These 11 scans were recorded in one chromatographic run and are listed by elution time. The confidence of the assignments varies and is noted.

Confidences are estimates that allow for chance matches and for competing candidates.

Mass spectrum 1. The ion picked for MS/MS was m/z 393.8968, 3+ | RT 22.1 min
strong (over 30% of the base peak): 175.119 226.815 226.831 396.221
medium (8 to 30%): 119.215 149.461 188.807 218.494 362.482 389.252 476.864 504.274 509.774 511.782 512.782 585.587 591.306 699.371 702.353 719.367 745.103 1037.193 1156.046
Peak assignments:
ion	m/z
y1 +R	175.119
y3 +IT	389.252
y4 +D	504.274
y5 +S	591.306
y6 +Q	719.367
b4^2+	396.221
y6-NH3	702.353
Putative IDs:
1. [TMTpro]-RQSDITR | 0.95
Elemental formula: C42[13C]7H87N15[15N]2O16; Share of listed intensity explained: 28%; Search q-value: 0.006

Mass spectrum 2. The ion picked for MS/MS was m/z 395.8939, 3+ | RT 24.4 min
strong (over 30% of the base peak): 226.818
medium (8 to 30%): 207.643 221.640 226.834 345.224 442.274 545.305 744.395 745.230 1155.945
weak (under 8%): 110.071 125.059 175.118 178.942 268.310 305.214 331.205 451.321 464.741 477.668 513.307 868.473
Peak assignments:
ion	m/z
y1 +R	175.118
y3 +GI	345.224
y5 +AE	545.305
y7 +AQ	744.395
b1 +[TMTpro]-H	442.274
b1^2+	221.640
b2 +A	513.307
H immonium	110.071
intact tag	305.214
Putative IDs:
1. [TMTpro]-HAQAEGIR | 0.80
2. none of these | 0.20

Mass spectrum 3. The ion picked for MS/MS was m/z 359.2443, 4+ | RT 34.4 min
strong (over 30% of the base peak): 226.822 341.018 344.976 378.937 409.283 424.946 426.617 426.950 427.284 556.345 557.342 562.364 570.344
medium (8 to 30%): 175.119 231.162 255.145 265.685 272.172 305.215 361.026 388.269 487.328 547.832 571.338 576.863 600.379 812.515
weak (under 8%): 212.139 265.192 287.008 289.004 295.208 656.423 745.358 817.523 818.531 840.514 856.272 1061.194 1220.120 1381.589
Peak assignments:
ion	m/z
y1 +R	175.119
y2 +P	272.172
y4^2+ +IK[TMTpro]	409.283
y6^2+ +GV	487.328
b1^2+ +[TMTpro]-R	231.162
b5^3+	388.269
y2-NH3	255.145
b3-NH3	600.379
intact tag	305.215
Putative IDs:
1. [TMTpro]-RGVIK[TMTpro]PR | 0.80
2. none of these | 0.20

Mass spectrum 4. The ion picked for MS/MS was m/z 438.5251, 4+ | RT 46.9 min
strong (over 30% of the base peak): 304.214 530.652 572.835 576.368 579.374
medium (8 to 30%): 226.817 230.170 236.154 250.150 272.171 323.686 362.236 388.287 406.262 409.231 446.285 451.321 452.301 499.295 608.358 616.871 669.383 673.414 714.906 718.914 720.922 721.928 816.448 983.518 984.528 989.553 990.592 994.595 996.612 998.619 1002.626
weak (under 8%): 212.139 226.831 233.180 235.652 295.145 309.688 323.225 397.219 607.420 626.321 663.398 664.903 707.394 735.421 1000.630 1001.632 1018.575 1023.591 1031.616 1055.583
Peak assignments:
ion	m/z
y2 +K[TMTpro]R	607.420
y2^2+	304.214
y8^2+	616.871
y9^2+ +L	673.414
b1 +[TMTpro]-T	406.262
b3 +LG	576.368
b4 +S	663.398
b8^2+	572.835
y8-NH3^2+	608.358
y9-NH3^2+	664.903
Putative IDs:
1. [TMTpro]-TLGSLRPDK[TMTpro]R | 0.55
2. none of these | 0.45

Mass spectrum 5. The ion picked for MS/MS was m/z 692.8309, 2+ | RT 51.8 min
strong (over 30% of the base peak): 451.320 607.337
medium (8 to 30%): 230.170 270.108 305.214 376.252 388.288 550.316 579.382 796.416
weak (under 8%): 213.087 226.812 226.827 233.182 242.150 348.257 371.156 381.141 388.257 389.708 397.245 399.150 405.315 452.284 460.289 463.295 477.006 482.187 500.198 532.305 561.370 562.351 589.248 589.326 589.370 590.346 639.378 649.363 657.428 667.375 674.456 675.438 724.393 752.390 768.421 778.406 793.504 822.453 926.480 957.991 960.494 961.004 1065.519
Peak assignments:
ion	m/z
y6	589.248
b1 +[TMTpro]-F	452.284
b4 +GGT	667.375
b5 +E	796.416
b8 +PGD	1065.519
b4-H2O	649.363
b5-H2O	778.406
a4	639.378
a5	768.421
intact tag	305.214
Putative IDs:
1. [TMTpro]-FGGTEPGDETA | 0.80
2. none of these | 0.20

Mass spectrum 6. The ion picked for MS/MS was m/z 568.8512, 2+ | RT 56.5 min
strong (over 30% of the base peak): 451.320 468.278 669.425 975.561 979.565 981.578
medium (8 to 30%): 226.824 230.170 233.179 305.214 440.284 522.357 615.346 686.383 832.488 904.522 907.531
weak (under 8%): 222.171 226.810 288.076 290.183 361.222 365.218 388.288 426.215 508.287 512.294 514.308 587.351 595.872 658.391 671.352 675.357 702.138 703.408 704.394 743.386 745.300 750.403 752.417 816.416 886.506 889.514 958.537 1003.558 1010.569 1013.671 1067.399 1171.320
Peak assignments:
ion	m/z
y1 +K[TMTpro]	451.320
y2 +A	522.357
b5	615.346
b6 +A	686.383
a5	587.351
a6	658.391
intact tag	305.214
Putative IDs:
1. [Acetyl]-ITTRTAK[TMTpro] | 0.40
2. none of these | 0.60

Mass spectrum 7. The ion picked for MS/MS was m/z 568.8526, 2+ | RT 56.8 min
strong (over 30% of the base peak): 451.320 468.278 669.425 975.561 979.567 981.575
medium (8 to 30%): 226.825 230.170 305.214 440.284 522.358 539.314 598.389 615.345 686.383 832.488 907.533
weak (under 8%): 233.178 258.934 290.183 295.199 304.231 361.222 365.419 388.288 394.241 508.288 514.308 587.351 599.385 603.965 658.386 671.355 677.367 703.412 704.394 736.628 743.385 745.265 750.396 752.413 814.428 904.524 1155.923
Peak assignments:
ion	m/z
y1 +K[TMTpro]	451.320
y2 +A	522.358
b5	615.345
b6 +A	686.383
a5	587.351
a6	658.386
intact tag	305.214
Putative IDs:
1. [Acetyl]-ITTRTAK[TMTpro] | 0.35
2. none of these | 0.65

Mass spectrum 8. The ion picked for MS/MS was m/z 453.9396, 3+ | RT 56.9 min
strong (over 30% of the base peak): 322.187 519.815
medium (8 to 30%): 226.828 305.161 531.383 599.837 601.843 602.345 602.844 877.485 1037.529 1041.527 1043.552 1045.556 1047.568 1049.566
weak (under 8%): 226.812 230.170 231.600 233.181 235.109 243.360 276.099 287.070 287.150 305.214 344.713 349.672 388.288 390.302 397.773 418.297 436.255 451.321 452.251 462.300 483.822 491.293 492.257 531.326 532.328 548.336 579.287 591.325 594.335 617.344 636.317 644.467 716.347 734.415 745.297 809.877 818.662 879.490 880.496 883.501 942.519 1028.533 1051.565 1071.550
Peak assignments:
ion	m/z
y4	492.257
y5 +S	579.287
y6 +H	716.347
y8 +IL	942.519
b1 +[TMTpro]-I	418.297
b2 +I	531.383
b3 +L	644.467
y6-H2O^2+	349.672
a1	390.302
intact tag	305.214
Putative IDs:
1. [TMTpro]-IILHSPYGR | 0.60
2. none of these | 0.40

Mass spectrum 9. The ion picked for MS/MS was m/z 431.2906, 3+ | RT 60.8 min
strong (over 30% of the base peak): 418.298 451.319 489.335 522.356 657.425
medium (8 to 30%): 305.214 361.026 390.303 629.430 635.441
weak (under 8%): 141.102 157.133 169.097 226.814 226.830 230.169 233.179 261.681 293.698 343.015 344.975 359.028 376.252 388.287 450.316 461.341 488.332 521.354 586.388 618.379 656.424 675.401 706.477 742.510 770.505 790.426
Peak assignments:
ion	m/z
y1 +K[TMTpro]	451.319
y2 +A	522.356
y2^2+	261.681
y3 +I	635.441
y4 +A	706.477
b1 +[TMTpro]-I	418.298
b2 +A	489.335
b3 +P	586.388
b4 +A	657.425
b5 +I	770.505
a1	390.303
a2	461.341
a4	629.430
a5	742.510
internal-AP-CO	141.102
internal-AP	169.097
intact tag	305.214
Putative IDs:
1. [TMTpro]-IAPAIAK[TMTpro] | 0.90
Elemental formula: C48[13C]14H108N10[15N]4O14; Share of listed intensity explained: 85%; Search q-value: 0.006

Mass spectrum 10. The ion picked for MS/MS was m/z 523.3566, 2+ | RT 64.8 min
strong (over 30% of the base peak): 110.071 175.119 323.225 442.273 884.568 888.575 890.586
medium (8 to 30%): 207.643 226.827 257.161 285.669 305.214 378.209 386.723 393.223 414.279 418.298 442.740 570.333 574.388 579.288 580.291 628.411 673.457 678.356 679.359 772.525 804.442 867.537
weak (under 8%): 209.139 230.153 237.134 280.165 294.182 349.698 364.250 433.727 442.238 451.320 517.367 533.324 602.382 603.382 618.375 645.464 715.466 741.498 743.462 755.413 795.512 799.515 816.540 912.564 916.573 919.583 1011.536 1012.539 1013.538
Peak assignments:
ion	m/z
y1 +R	175.119
y6	628.411
b1 +[TMTpro]-L	418.298
b2 +V	517.367
b3 +G	574.388
b4 +V	673.457
b5 +V	772.525
y2-NH3	257.161
a4	645.464
intact tag	305.214
Putative IDs:
1. [TMTpro]-LVGVVVR | 0.80
2. none of these | 0.20

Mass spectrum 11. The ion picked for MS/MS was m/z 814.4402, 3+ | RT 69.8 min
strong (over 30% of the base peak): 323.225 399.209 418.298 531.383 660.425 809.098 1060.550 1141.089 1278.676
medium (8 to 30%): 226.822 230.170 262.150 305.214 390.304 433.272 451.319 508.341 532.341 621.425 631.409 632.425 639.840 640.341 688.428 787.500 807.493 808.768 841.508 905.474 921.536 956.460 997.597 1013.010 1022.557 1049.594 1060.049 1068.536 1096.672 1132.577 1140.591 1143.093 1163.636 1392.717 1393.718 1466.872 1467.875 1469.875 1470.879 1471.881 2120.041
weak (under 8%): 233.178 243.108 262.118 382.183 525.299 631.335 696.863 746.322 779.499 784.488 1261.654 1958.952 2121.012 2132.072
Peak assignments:
ion	m/z
y1 +K[TMTpro]	451.319
y3 +AV	621.425
b2 +[TMTpro]-VQ	532.341
b3 +V	631.409
p-NH3^3+	808.768
intact tag	305.214
p-NH3^3+ 13C	809.098
Putative IDs:
1. [TMTpro]-VQVDTNNNLNSMWAVK[TMTpro] | 0.35
2. none of these | 0.65
Apparently also in the isolation window: [TMTpro]-GAVVGVGYLGK[TMTpro] (2+, m/z 814.50): b2 433.272, y2 508.341, b5 688.428, y4 784.488, b6 787.500, y5 841.508, y7 997.597, y8 1096.672

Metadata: The protease used was trypsin. The mass spectrometer used for acquisition was Orbitrap Fusion Lumos.